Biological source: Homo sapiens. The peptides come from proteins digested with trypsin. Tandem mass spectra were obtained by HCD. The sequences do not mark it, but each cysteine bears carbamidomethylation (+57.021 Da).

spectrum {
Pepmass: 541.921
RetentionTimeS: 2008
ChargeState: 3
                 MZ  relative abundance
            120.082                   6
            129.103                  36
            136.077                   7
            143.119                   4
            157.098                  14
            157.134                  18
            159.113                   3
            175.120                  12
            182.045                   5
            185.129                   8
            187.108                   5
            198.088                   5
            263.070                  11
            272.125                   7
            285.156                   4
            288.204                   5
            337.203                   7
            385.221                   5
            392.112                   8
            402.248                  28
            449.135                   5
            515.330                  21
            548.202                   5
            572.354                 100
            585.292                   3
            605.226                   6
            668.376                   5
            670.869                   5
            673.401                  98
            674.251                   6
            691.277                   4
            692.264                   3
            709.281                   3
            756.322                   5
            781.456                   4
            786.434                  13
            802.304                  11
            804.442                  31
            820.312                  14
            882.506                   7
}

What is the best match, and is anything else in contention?
GVDM(ox)EGSQMTGINLR
Probability correct: 99%

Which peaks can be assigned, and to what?
175.120: y1
288.204: y2
402.248: y3
515.330: y4
572.354: y5
673.401: y6
337.203: y6 2+
804.442: y7
157.098: b2
272.125: b3
548.202: b5
605.226: b6
692.264: b7
820.312: b8
385.221: y3-NH3
786.434: y7-H2O
674.251: b7-H2O
756.322: b8-CH4SO
802.304: b8-H2O
129.103: a2
263.070: DM(ox) internal
285.156: GIN internal
392.112: DM(ox)E internal
449.135: DM(ox)EG internal

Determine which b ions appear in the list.
b2, b3, b5, b6, b7 and b8.

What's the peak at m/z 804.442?
m/z 804.442 = y7; the last 7 residues (MTGINLR), charge 1+.